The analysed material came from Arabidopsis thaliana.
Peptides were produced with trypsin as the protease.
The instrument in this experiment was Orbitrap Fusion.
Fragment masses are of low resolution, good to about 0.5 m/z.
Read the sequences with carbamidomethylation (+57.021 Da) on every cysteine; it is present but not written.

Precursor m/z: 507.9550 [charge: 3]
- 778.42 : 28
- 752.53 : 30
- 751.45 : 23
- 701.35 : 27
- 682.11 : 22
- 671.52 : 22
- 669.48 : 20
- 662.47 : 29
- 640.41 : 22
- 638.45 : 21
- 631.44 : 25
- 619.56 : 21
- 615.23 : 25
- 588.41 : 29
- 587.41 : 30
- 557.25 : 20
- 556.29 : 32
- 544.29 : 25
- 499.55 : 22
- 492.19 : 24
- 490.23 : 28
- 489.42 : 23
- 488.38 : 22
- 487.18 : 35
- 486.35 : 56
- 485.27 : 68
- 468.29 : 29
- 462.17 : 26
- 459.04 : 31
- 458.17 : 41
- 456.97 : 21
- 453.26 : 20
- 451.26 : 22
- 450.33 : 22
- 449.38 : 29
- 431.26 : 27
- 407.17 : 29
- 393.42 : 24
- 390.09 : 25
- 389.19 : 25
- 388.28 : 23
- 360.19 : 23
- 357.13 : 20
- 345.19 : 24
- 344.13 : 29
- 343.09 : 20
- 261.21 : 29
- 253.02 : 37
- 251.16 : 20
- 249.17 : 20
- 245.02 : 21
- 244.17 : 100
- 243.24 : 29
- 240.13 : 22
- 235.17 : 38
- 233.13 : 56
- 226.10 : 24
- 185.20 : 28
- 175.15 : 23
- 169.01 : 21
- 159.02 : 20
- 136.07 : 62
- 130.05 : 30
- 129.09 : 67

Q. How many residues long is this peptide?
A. A total of 13 residues.

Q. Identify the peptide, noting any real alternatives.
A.
1. M[Oxidation]LYALAQKPFVPK	98%

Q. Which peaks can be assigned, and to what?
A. 244.17 [y2], 343.09 [y3], 490.23 [y4], 587.41 [y5], 458.17 [y8++], 261.21 [b2], 468.29 [b8++], 129.09 [y1-H2O], 233.13 [a2], 136.07 [Imm-Y]

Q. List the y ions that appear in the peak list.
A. y2, y3, y4, y5 and y8.

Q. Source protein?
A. Phenylalanine--tRNA ligase alpha subunit, cytoplasmic (At4g39280, Q9T034), residues 324 to 336.

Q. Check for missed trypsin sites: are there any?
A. Zero missed sites.

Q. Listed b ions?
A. b2 and b8.